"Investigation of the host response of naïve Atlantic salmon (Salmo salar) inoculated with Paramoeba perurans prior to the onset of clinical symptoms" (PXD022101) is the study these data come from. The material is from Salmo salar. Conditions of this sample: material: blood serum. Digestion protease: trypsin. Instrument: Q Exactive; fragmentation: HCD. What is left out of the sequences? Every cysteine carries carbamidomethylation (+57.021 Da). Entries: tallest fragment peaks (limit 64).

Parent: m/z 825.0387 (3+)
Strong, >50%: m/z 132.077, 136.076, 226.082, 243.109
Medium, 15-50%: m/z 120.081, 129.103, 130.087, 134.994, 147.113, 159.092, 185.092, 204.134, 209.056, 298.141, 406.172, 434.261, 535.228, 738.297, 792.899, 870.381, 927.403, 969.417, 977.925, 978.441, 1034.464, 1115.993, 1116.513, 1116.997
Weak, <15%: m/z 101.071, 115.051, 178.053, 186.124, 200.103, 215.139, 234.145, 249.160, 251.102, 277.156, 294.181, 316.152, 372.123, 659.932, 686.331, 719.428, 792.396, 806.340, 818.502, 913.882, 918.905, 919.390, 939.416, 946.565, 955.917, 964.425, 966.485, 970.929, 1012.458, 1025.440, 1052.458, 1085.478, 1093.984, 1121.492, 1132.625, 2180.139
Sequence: NQYLTNPYSVAMTSYALANEGK with a calcium ion in place of two protons (+37.947 Da) (unlocalised) (weak, 40%); else other (weak, 60%)
Neutral mass: 2472.094 Da
Assignments: y1+ = 147.113, y2+ = 204.134, y16++ = 870.381, y17++ = 927.403, y18++ = 977.925, y19++ = 1034.464, y20++ = 1115.993, b2+ = 243.109, b3+ = 406.172, y1-H2O+ = 129.103, y1-NH3+ = 130.087, y2-H2O+ = 186.124, y18-NH3++ = 969.417, b2-NH3+ = 226.082, imm. Q = 101.071, imm. Y = 136.076